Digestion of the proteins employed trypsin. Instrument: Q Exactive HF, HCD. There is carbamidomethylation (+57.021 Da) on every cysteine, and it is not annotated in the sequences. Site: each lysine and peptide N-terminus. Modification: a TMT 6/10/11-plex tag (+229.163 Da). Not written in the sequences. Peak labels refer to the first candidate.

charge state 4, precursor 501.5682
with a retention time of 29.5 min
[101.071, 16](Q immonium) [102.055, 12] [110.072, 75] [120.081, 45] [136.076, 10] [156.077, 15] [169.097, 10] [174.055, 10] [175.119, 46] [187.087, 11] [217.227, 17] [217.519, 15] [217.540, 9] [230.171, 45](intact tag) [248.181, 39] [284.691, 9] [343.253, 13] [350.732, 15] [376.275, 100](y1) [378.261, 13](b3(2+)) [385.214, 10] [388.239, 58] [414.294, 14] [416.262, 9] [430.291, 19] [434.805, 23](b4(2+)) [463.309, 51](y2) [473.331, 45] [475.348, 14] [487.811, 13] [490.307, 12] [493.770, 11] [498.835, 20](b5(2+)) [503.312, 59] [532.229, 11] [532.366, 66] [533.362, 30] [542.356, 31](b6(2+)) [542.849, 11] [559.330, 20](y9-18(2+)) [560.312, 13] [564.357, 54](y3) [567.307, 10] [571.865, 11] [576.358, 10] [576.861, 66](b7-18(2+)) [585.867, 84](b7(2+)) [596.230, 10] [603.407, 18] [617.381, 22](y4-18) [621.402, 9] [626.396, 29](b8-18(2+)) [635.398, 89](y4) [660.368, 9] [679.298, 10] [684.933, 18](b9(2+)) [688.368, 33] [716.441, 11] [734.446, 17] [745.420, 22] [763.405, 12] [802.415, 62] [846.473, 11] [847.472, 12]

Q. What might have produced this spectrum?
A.
1. KPALQSSVVATSK, probability 0.99
Likely interfering peptide: DLTENPAGVK, 3+, precursor 501.29. Ions: y2 475.35, y3 532.37, y4 603.41, b4 688.37, b5 802.42